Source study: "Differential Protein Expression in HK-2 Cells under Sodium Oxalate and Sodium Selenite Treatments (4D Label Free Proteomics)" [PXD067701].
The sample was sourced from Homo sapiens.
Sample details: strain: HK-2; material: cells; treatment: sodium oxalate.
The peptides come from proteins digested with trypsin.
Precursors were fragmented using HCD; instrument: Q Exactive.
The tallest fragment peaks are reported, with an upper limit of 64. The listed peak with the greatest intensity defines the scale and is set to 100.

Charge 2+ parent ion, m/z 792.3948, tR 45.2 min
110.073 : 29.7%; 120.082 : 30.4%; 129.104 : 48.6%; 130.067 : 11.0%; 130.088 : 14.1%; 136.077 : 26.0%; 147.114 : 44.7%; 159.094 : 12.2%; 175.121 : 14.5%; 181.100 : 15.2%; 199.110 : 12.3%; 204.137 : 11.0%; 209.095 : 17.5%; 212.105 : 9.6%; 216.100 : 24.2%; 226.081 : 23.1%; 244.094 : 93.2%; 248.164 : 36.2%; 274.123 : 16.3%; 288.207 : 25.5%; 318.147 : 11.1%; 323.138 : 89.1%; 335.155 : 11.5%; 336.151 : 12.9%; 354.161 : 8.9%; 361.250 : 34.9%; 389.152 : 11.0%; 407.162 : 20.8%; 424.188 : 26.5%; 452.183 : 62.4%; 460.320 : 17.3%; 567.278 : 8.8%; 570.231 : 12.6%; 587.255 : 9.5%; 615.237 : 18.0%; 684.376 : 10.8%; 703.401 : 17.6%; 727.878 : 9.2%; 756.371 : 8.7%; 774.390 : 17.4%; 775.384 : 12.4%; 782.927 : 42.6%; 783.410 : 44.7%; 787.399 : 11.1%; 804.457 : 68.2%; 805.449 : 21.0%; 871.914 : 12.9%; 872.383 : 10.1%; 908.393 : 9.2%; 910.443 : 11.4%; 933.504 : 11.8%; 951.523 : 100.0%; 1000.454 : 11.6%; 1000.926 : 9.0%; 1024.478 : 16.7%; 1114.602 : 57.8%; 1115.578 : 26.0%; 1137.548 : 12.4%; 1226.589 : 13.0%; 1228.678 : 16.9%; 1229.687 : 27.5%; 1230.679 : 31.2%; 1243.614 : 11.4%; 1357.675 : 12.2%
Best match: EPNEYFTNEVLTK (0.99)
Calculated mass: 1582.7515 Da
Explained intensity: 59%
Protein match: Nucleosome assembly protein 1-like 1 (NAP1L1, P55209)
Organism: Homo sapiens
Order taken from the database: N8-E9
Peak annotations: 147.11 -> y1+ | 248.16 -> y2+ | 361.25 -> y3+ | 460.32 -> y4+ | 703.40 -> y6+ | 804.46 -> y7+ | 951.52 -> y8+ | 1114.60 -> y9+ | 1243.61 -> y10+ | 1357.68 -> y11+ | 727.88 -> y12++ | 129.10 -> y1-H2O+ | 130.09 -> y1-NH3+ | 933.50 -> y8-H2O+ | 1226.59 -> y10-NH3+ | 209.10 -> b2-H2O+ | 323.14 -> b3-H2O+ | 452.18 -> b4-H2O+ | 615.24 -> b5-H2O+ | 199.11 -> a2+ | 212.11 -> PN internal | 216.10 -> TN internal | 244.09 -> NE internal | 389.15 -> NEY-H2O internal | 407.16 -> NEY internal | 120.08 -> F immonium | 136.08 -> Y immonium